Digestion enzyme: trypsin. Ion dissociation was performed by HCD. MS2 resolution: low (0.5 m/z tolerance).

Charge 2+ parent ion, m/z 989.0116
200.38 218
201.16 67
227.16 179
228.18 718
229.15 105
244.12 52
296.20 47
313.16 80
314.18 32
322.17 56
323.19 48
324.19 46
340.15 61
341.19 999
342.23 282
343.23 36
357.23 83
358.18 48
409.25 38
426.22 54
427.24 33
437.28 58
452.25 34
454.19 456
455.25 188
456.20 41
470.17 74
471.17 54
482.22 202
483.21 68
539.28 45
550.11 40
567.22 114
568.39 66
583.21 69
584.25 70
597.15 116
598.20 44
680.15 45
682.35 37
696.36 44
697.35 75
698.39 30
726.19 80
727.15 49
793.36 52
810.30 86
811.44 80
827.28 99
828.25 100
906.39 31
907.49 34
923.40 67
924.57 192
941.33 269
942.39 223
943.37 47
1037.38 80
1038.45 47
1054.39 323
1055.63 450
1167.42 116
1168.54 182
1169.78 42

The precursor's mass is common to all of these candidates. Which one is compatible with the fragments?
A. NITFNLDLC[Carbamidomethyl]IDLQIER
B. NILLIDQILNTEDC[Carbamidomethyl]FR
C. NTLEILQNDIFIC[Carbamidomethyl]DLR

B.

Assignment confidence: 0.99
Peak labels: y2 322.17, y3 482.22, y4 597.15, y5 726.19, y6 827.28, y7 941.33, y8 1054.39, y9 1167.42, y9(2+) 584.25, b2 228.18, b3 341.19, b4 454.19, b5 567.22, b6 682.35, b7 810.30, y8-NH3 1037.38, b4-NH3 437.28, b7-NH3 793.36, b8-NH3 906.39, a3 313.16, a4 426.22, a5 539.28, b4 isotope 455.25, y3 isotope 483.21, y4 isotope 598.20, y5 isotope 727.15, y8-NH3 isotope 1038.45